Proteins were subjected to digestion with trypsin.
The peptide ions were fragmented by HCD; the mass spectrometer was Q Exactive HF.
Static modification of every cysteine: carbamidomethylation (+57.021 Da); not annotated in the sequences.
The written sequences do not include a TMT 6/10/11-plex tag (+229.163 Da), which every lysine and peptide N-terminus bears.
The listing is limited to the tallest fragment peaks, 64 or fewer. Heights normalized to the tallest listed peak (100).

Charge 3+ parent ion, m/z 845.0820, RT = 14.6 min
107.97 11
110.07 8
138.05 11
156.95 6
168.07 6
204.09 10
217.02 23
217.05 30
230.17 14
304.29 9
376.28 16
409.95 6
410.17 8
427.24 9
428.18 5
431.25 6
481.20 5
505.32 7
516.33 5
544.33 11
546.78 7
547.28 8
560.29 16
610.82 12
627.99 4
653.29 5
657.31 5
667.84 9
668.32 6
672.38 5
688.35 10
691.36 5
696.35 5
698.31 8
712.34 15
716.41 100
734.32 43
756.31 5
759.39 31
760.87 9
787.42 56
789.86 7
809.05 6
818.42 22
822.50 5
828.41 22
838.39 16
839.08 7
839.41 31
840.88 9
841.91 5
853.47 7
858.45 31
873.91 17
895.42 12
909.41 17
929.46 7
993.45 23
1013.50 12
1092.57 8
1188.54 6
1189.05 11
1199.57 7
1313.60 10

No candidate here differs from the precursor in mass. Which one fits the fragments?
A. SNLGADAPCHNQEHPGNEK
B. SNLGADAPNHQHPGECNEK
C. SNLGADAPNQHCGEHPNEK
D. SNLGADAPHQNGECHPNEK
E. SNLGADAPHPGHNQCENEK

The answer is D. Looking at matched b and y ions, we get 10 for A, 12 for B, 17 for C, 25 for D and 12 for E.

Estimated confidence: very strong
Peak labels: 376.28 = y1; 505.32 = y2; 716.41 = y4; 853.47 = y5; 427.24 = y5^2; 1013.50 = y6; 1199.57 = y8; 1313.60 = y9; 657.31 = y9^2; 789.86 = y11^2; 838.39 = y12^2; 873.91 = y13^2; 431.25 = b2; 544.33 = b3; 672.38 = b5; 787.42 = b6; 858.45 = b7; 1092.57 = b9; 546.78 = b9^2; 610.82 = b10^2; 667.84 = b11^2; 696.35 = b12^2; 760.87 = b13^2; 840.88 = b14^2; 909.41 = b15^2; 712.34 = y10-18^2; 516.33 = a3; 839.08 = precursor-18^3; 839.41 = precursor-17^3; 110.07 = imm(H); 230.17 = whole tag; 547.28 = b9^2+i